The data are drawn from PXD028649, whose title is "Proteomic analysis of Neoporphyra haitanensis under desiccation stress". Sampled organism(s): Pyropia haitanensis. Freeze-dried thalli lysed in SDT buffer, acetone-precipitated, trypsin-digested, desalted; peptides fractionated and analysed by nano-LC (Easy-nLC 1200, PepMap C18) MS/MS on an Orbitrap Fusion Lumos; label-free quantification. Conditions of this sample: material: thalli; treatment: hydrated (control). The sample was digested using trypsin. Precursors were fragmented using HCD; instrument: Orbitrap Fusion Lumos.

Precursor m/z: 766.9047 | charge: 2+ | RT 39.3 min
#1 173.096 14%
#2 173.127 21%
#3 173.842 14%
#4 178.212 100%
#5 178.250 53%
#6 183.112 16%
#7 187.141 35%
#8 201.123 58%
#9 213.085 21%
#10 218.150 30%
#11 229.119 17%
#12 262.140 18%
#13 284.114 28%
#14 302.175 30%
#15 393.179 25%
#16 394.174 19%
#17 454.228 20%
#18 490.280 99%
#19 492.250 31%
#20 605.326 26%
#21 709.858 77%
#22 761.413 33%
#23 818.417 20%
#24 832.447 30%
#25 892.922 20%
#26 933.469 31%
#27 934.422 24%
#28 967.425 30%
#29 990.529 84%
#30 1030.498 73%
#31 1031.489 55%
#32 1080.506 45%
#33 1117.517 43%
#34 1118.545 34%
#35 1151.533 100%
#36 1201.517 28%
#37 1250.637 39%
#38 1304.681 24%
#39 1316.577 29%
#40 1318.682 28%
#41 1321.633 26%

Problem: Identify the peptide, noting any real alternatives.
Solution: EVGSGLGTAGVIVMDK
Posterior probability: 0.99

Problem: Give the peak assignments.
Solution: y2 at 262.140, y3 at 393.179, y4 at 492.250, y5 at 605.326, y7 at 761.413, y8 at 832.447, y10 at 990.529, y14 at 1304.681, b2 at 229.119, a2 at 201.123